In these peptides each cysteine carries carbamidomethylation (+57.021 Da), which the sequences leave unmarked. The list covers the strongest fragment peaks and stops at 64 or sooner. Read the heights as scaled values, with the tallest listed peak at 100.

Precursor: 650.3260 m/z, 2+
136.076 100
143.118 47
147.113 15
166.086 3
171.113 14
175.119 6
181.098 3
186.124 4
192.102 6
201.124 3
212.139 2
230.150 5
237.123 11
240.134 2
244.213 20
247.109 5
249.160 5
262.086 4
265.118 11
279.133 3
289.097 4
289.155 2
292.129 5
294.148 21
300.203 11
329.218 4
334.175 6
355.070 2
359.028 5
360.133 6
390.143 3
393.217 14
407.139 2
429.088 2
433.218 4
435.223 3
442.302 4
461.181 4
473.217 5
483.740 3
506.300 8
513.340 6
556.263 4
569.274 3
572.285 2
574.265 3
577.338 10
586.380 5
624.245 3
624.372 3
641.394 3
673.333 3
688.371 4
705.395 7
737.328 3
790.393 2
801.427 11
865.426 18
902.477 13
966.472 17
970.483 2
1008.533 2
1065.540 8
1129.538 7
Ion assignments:
136.076,Y immonium
143.118,a2
294.148,y2
865.426,y7
966.472,y8
147.113,y1
171.113,b2
393.217,y3
902.477,y8-CH4SO
801.427,y7-CH4SO
237.123,internal YT-CO
265.118,internal YT
577.338,y5
1065.540,y9-CH4SO
506.300,y4
1129.538,y9
705.395,y6
513.340,y5-CH4SO
360.133,internal CQA
334.175,b3
473.217,internal CQAL
247.109,internal VM[Oxidation]
230.150,y2-CH4SO
433.218,y7(2+)
329.218,y3-CH4SO
556.263,y9-H2O(2+)
289.097,internal CQ
688.371,y6-NH3
461.181,internal TCQA
262.086,internal TC
442.302,y4-CH4SO
641.394,y6-CH4SO
435.223,b4
390.143,internal TCQ
483.740,y8(2+)
Top candidate: GIYTCQALVM[Oxidation]K
Est. probability: 0.99
PTMs: oxidation on M10; Formula: C56H94N14O17S2; Theoretical neutral mass: 1298.6363 Da; Mass error: +0.9 ppm; Share of listed intensity explained: 77%; Bond coverage: 9 of 10; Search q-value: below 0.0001; Source protein: aspartate--tRNA ligase (EHI_175050, C4LZN0); Order not fixed by the main ion series: G1-I2

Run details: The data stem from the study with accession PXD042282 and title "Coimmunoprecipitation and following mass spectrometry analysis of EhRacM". The biological material was derived from Entamoeba histolytica HM-1:IMSS. Sample conditions: strain: HM-1:IMSS; material: trophozoites; genotype: empty vector (pEhEx-HA mock); treatment: DSP crosslinking; medium: BIS medium; extract: anti-HA co-immunoprecipitation eluate. Proteins were digested with trypsin. Tandem mass spectra were obtained on Orbitrap Fusion Lumos.